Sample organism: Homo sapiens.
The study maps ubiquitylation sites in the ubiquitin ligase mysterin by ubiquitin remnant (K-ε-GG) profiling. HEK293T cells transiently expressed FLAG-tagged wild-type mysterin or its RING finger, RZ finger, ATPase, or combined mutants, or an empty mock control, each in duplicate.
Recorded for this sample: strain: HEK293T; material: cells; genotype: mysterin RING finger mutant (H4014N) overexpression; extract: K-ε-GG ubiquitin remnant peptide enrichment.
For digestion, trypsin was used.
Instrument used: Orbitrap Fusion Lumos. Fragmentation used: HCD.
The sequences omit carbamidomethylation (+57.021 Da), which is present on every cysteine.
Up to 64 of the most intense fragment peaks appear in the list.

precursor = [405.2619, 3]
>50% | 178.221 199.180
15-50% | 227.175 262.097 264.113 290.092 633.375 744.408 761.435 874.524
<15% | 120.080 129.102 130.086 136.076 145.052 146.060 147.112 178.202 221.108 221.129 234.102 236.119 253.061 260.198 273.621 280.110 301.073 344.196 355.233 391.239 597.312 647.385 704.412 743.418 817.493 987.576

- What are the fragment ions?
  {"y1 +K": 147.112, "y2 +L": 260.198, "y3 +M": 391.239, "y4 +K[GG]": 633.375, "y5 +Q": 761.435, "y6 +L": 874.524, "b2 +LL": 227.175, "y1-H2O": 129.102, "y1-NH3": 130.086, "y5-NH3": 744.408, "a2": 199.180, "internal LLQ": 355.233}

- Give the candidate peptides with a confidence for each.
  {"LLLLQK[GG]MLK": "99%"}